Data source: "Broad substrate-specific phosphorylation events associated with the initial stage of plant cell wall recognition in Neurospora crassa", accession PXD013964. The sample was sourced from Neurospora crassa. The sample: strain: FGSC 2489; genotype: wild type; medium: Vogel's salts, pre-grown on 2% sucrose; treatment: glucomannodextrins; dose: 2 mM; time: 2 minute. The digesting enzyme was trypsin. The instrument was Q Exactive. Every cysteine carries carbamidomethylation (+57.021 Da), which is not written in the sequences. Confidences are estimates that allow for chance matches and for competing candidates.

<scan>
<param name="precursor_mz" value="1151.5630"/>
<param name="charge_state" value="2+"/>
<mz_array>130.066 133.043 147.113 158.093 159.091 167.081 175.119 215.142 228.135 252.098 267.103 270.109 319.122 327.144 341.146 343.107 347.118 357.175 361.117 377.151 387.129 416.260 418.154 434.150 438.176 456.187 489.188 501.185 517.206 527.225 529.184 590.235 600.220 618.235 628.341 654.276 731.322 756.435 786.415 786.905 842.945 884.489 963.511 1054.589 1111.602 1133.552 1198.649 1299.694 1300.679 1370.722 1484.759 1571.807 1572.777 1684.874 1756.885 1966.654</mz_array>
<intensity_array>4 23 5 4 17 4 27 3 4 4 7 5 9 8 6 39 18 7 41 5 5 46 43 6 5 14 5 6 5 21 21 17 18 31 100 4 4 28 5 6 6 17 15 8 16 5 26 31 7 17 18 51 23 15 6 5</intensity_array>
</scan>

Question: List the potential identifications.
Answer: EACWAISNATSGGLQKPDQIR - 99%

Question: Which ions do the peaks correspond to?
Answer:
133.043 imm(C(cam))
158.093 y1-NH3+
159.091 imm(W)
175.119 y1+
228.135 GGL internal
319.122 CW-CO internal
341.146 PDQ internal
343.107 b3-H2O+
347.118 CW internal
357.175 DQI internal
361.117 b3+
416.260 y3+
418.154 ACW internal
489.188 ACWA internal
529.184 b4-H2O+
590.235 a5+
600.220 b5-H2O+
618.235 b5+
628.341 y5+
731.322 b6+
756.435 y6+
786.415 y15++
842.945 y16++
884.489 y7+
1054.589 y9+
1111.602 y10+
1198.649 y11+
1299.694 y12+
1370.722 y13+
1484.759 y14+
1571.807 y15+
1684.874 y16+

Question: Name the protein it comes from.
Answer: Importin subunit alpha (NCU01249, Q1K6K3), residues 396 to 416.